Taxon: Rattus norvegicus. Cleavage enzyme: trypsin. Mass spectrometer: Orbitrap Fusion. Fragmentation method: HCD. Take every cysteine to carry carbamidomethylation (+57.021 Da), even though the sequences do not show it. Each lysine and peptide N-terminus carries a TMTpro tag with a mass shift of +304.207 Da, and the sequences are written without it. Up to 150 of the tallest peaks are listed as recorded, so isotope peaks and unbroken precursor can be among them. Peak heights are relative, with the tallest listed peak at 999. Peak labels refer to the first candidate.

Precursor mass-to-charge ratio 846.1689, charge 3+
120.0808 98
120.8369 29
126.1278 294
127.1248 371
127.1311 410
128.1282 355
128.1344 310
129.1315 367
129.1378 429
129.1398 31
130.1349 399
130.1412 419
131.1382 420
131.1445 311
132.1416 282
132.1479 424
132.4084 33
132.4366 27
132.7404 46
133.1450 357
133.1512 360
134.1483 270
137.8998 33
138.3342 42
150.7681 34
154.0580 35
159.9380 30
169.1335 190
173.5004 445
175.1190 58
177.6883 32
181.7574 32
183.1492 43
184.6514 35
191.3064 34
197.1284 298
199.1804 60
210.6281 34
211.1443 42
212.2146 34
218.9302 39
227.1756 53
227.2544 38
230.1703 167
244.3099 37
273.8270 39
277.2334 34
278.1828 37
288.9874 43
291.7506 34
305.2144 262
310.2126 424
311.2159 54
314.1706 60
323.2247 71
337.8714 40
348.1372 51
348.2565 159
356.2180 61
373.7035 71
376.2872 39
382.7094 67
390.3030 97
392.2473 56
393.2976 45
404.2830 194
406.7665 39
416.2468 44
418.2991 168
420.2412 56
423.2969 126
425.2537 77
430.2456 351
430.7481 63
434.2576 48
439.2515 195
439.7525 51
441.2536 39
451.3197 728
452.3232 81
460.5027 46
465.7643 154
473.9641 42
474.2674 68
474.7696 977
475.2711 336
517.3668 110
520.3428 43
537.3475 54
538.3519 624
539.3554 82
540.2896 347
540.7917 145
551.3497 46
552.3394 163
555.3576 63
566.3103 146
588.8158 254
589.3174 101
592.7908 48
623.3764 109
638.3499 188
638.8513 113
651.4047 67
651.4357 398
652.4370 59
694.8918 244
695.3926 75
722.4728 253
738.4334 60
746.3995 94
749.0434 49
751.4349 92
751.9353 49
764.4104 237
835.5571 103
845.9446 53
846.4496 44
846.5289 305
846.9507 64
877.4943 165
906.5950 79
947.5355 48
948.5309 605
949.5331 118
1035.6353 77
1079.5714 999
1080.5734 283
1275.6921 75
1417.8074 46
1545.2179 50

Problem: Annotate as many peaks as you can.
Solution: b(8) at 1079.57 | y(1) at 451.32 | y(2) at 538.35 | b(7) at 948.53 | reporter at 129.14 | reporter at 132.15 | int PVL at 310.21 | reporter at 131.14 | reporter at 130.14 | reporter at 127.13 | reporter at 130.13 | y(3) at 651.44 | reporter at 127.12 | reporter at 129.13 | reporter at 133.15 | reporter at 133.15 | reporter at 128.13 | reporter at 131.14 | reporter at 128.13 | reporter at 126.13 | b(8) M+1 at 1080.57 | reporter at 132.14 | reporter at 134.15 | cleaved tag at 305.21 | y(4) at 722.47 | b(5) at 764.41 | b(6) at 877.49 | int PVLLE at 552.34 | b(3) at 566.31 | int PVLL at 423.30 | b(7) M+1 at 949.53 | int PVLLEA at 623.38 | y(5) at 835.56 | b(5)-H2O at 746.40 | y(2) M+1 at 539.36 | y(1) M+1 at 452.32 | y(6) at 906.60 | y(7) at 1035.64 | b(10) at 1275.69 | int LLE at 356.22 | int LEA at 314.17 | y(3) M+1 at 652.44 | b(1) at 392.25 | int PVL M+1 at 311.22 | y(2)-H2O at 520.34 | int MPVL at 441.25 | reporter at 129.14

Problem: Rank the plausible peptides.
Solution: SSSPTIAMPVLLEALALSK
Confidence: 99%

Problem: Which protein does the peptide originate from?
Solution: Anaphase-promoting complex subunit 5 (Anapc5, A1L1K3), residues 566 to 584.

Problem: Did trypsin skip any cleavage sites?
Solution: It has none.

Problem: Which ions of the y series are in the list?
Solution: y1, y2, y3, y4, y5, y6 and y7.